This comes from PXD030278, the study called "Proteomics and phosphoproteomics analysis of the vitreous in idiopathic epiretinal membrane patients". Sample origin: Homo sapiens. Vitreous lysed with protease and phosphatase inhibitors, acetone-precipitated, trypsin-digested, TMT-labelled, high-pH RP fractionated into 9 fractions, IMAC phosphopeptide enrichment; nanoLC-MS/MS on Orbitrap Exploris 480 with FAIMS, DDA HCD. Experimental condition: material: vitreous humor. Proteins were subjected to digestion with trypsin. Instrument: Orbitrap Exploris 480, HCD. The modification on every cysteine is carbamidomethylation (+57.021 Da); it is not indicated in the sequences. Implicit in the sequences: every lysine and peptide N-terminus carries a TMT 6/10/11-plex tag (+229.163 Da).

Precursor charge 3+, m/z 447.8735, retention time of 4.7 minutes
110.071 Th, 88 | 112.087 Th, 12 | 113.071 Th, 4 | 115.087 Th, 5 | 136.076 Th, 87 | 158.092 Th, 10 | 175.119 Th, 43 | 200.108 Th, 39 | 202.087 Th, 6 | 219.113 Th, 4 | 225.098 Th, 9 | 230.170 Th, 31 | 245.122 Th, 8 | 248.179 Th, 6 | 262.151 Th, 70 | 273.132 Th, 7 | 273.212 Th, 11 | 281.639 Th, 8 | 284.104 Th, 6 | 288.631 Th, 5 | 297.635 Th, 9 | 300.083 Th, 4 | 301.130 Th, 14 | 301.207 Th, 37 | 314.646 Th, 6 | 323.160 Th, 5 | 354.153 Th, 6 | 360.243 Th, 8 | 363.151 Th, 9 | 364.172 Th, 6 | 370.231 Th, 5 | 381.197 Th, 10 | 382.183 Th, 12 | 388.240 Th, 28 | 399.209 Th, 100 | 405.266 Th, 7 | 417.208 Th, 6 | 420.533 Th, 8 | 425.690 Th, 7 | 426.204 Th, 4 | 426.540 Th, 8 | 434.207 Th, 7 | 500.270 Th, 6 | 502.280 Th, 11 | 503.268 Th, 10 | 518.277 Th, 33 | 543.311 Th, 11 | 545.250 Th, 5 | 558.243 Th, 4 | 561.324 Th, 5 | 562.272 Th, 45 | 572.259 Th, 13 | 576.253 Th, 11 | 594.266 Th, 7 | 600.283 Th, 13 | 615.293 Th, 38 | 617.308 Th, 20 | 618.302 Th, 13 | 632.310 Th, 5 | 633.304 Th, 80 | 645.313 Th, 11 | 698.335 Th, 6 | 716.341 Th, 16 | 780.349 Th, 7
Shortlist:
1) ASNDM[Dioxidation]YHSR 0.90
Modified residues: dioxidation on M5
Molecular formula: C51[13C]4H85N16[15N]O20S
Calculated monoisotopic mass: 1340.5982 Da
Precursor error: +0.3 ppm
Explained intensity: 66%
Backbone bonds with an ion: 8 of 8
From protein: Cystatin-C (CST3, P01034)
Residues: 63-71
Taxon: Homo sapiens
Precursor neutral mass: 1340.599 Da
Annotated peaks: 175.119 y1 | 262.151 y2 | 399.209 y3 | 200.108 y3 2+ | 562.272 y4 | 281.639 y4 2+ | 363.151 y5 2+ | 301.207 b1 | 388.240 b2 | 502.280 b3 | 617.308 b4 | 158.092 y1-NH3 | 245.122 y2-NH3 | 381.197 y3-H2O | 382.183 y3-NH3 | 545.250 y4-NH3 | 354.153 y5-H2O 2+ | 370.231 b2-H2O | 600.283 b4-NH3 | 273.212 a1 | 360.243 a2 | 225.098 internal HS | 273.132 internal YH-CO | 301.130 internal YH | 110.071 immonium H | 112.087 immonium R-NH3 | 136.076 immonium Y | 230.170 intact tag